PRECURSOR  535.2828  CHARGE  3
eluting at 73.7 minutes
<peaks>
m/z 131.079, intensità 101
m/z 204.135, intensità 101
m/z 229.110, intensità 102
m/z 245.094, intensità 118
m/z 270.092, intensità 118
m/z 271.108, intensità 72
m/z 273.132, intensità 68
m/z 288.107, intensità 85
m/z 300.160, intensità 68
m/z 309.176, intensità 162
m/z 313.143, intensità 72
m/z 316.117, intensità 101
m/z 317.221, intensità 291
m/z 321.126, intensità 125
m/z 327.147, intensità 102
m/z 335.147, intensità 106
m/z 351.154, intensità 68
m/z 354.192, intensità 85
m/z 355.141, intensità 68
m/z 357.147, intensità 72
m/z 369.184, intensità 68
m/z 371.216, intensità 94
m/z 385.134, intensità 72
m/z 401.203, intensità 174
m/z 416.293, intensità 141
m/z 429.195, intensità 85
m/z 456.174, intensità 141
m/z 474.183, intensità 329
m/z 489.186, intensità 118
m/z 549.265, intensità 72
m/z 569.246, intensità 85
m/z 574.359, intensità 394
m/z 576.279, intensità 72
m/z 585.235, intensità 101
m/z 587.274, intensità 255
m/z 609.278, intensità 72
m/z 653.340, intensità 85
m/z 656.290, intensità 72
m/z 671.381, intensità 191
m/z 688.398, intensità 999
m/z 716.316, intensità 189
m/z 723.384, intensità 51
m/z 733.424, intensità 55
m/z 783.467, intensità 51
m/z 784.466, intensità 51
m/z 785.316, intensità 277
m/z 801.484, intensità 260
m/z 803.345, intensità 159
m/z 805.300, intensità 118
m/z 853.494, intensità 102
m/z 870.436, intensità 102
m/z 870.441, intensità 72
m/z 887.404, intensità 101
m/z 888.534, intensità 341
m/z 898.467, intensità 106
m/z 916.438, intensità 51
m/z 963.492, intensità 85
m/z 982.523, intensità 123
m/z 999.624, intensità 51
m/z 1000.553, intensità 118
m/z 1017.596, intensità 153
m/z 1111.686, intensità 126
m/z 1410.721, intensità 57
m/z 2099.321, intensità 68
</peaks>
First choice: SAEDAIESLNGTVIGK [0.99]
Mods: none
Formula: C67H114N18O27
Theoretical neutral mass: 1602.8101 Da
Mass error: +10.3 ppm
Share of listed intensity explained: 58%
Bonds covered: 10 of 15
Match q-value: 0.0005
Precursor neutral mass: 1602.827 Da
Peak identities: {"131.079": "a2", "204.135": "y2", "300.160": "internal DAI", "316.117": "internal AED", "317.221": "y3", "385.134": "b4-H2O", "401.203": "internal AIES", "416.293": "y4", "456.174": "b5-H2O", "474.183": "b5", "569.246": "b6-H2O", "574.359": "y6", "587.274": "b6", "671.381": "y7-NH3", "688.398": "y7", "716.316": "b7", "723.384": "y14^2", "783.467": "y8-H2O", "784.466": "y8-NH3", "785.316": "b8-H2O", "801.484": "y8", "803.345": "b8", "888.534": "y9", "916.438": "b9", "1000.553": "y10-NH3"}

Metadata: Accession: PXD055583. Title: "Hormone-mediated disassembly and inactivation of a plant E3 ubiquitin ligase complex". The sample originates from Arabidopsis thaliana. Protein digestion was performed with trypsin. The measurements were made on TripleTOF 5600.